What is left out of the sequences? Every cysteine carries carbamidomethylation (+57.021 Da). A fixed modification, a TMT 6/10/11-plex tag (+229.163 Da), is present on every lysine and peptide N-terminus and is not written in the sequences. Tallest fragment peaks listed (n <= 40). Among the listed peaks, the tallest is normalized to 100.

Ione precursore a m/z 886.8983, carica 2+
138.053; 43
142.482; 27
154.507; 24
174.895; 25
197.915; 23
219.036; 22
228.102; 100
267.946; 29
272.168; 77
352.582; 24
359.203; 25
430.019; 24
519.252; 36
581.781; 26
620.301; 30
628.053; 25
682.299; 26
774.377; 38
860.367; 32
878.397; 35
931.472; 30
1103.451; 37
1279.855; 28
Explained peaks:
272.168	y2
519.252	b3
860.367	b6
1103.451	b8
878.397	parent-17^2+
Candidate peptides:
#1 DSSEPDENPATEPR, probable
Modified residues: only the fixed ones
Chemical formula: C69[13C]4H114N19[15N]O31
Calculated monoisotopic mass: 1771.8063 Da
Precursor mass error: -13.7 ppm
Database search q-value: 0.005
Protein match: Hepatic and glial cell adhesion molecule (Hepacam, Q640R3)
Location: 319-332
Neutral mass: 1771.782 Da

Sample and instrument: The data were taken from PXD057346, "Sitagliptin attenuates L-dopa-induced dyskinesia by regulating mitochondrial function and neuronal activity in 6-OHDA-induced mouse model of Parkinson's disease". This sample is of Mus musculus origin. Sample details: run type: fraction series; material: striatum; mixed conditions: vehicle + L-dopa and sitagliptin + L-dopa; fraction: fraction 01. The protease here was trypsin. Instrument = Orbitrap Exploris 240; fragmentation = HCD.